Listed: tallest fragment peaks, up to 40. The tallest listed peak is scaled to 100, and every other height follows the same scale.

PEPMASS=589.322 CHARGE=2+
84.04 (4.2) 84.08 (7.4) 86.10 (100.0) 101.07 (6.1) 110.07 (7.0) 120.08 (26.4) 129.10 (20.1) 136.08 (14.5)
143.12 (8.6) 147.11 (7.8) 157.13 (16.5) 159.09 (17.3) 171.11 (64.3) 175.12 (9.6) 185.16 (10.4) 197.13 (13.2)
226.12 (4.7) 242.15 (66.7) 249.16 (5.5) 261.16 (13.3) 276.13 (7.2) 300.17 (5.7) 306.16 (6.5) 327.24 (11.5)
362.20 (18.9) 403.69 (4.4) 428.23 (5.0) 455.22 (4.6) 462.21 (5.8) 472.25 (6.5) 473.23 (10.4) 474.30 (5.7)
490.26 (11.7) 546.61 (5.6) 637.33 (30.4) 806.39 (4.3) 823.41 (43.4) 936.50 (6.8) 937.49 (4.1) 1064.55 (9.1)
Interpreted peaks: 84.04 = imm. Q-NH3, 84.08 = imm. K-NH3, 86.10 = imm. L/I, 101.07 = imm. Q, 120.08 = imm. F, 129.10 = y1-H2O, 143.12 = a2, 147.11 = y1, 159.09 = imm. W, 171.11 = b2, 242.15 = b3, 261.16 = y2, 276.13 = int(FQ), 300.17 = int(IW), 362.20 = y3, 403.69 = y6-NH3++, 428.23 = int(GAIW), 462.21 = int(WFQ), 472.25 = y4-H2O, 473.23 = y4-NH3, 490.26 = y4, 637.33 = y5, 806.39 = y6-NH3, 823.41 = y6, 936.50 = y7, 1064.55 = y9
Best match: LGAIWFQTNK
Posterior probability: 99%
Elemental formula: C56H84N14O14 | Monoisotopic mass: 1176.6291 Da | Bond coverage: 9 of 9 | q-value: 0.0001 | Observed mass: 1176.629 Da

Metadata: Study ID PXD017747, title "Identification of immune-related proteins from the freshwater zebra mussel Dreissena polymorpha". Biological source: Dreissena polymorpha. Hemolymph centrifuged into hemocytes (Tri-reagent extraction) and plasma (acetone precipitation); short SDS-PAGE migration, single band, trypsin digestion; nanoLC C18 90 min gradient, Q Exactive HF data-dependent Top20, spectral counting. Cleavage enzyme: trypsin. The data come from Q Exactive HF.